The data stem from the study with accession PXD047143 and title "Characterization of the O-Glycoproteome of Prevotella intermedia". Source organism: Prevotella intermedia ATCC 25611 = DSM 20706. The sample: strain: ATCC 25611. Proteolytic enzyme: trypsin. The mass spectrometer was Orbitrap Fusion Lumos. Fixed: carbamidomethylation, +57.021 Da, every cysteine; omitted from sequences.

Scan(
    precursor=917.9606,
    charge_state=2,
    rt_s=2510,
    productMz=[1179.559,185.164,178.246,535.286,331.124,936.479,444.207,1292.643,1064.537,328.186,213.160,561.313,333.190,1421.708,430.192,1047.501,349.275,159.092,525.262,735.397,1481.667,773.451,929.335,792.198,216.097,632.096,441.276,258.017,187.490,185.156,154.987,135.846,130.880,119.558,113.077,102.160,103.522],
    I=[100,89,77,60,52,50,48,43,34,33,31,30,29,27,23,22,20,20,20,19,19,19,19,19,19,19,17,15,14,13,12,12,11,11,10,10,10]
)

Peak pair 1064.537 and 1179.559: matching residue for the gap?
A residue mass of 115.027, that of aspartate (D), matches the observed gap of 115.022.

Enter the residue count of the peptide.
The peptide is 17 residues long.

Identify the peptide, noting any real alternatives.
VLDSGAIDQSNSLTTWK
Confidence in the match: firm

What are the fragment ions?
1179.559 (y10); 185.164 (a2); 535.286 (y4); 331.124 (internal-DQS); 936.479 (y8); 444.207 (internal-IDQS); 1292.643 (y11); 1064.537 (y9); 328.186 (b3); 213.160 (b2); 333.190 (y2); 1047.501 (y9-NH3); 159.092 (W immonium); 525.262 (b6-H2O); 735.397 (y6); 216.097 (internal-QS)

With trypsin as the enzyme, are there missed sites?
Missed cleavages: none.

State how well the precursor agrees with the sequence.
Computed m/z 917.9627, giving -2.3 ppm error.